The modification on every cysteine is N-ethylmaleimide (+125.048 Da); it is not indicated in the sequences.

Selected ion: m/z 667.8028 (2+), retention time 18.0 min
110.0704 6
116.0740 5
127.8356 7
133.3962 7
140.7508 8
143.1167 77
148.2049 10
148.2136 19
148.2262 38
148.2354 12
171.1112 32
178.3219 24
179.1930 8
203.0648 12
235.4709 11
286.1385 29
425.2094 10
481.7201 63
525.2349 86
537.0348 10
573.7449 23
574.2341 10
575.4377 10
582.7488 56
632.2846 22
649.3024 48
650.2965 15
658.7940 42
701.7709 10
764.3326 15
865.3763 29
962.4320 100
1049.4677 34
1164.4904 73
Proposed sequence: AVDSPTDHSSYR - 99%
Mods: none
Molecular formula: C55H83N17O22
Theoretical neutral mass: 1333.5899 Da
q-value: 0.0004
Measured neutral mass: 1333.591 Da
Peak labels:
110.0704 6 imm H
116.0740 5 ?
127.8356 7 ?
133.3962 7 ?
140.7508 8 ?
143.1167 77 a_2
148.2049 10 ?
148.2136 19 ?
148.2262 38 ?
148.2354 12 ?
171.1112 32 b_2
178.3219 24 ?
179.1930 8 ?
203.0648 12 internal DS
235.4709 11 ?
286.1385 29 b_3
425.2094 10 y_3
481.7201 63 y_8²⁺
525.2349 86 y_9²⁺
537.0348 10 ?
573.7449 23 y_10-H2O²⁺
574.2341 10 y_10-NH3²⁺
575.4377 10 ?
582.7488 56 y_10²⁺
632.2846 22 y_11²⁺
649.3024 48 y_5
650.2965 15 ?
658.7940 42 parent-H2O²⁺
701.7709 10 ?
764.3326 15 y_6
865.3763 29 y_7
962.4320 100 y_8
1049.4677 34 y_9
1164.4904 73 y_10

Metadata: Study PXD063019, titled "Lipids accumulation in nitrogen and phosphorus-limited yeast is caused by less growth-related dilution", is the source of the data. The study's record names Yarrowia lipolytica and Rhodotorula toruloides. Conditions of this sample: strain: IFO0880; material: cells; method: label-free data-dependent acquisition, Orbitrap Fusion Lumos. Digest: trypsin. Fragmented using HCD.